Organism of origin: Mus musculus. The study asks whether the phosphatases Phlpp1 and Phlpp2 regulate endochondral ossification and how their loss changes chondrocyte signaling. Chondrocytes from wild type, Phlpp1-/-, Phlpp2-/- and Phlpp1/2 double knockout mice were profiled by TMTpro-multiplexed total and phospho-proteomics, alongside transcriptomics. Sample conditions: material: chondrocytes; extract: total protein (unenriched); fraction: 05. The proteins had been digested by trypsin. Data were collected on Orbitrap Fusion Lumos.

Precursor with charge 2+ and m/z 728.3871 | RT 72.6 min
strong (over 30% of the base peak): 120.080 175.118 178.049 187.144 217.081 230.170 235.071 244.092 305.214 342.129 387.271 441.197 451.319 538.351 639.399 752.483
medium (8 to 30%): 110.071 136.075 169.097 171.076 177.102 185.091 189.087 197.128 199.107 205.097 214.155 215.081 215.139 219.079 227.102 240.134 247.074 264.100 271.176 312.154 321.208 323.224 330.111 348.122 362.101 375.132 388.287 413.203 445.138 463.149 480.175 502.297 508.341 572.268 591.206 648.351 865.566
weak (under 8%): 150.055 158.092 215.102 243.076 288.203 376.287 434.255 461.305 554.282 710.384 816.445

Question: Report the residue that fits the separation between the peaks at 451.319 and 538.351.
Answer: The step is 87.032; serine (S) has residue mass 87.032 and matches it.

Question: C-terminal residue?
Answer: The residue is lysine (K).

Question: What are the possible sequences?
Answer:
* TDMDQIITSK[TMTpro] [almost certain]

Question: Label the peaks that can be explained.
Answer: 189.087 is a2, 217.081 is b2, 305.214 is cleaved tag, 330.111 is b3-H2O, 348.122 is b3, 362.101 is internal DMD, 375.132 is internal MDQ, 445.138 is b4-H2O, 451.319 is y1, 463.149 is b4, 538.351 is y2, 591.206 is b5, 639.399 is y3, 752.483 is y4, 865.566 is y5

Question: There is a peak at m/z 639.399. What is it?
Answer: At m/z 639.399 the ion is y3, which denotes the last 3 residues (TSK), charge 1+.

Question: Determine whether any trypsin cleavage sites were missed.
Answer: Zero missed sites.

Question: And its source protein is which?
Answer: Protein Niban 2 (Niban2, Q8R1F1), residues 307 to 316.

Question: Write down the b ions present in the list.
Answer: b2, b3, b4 and b5.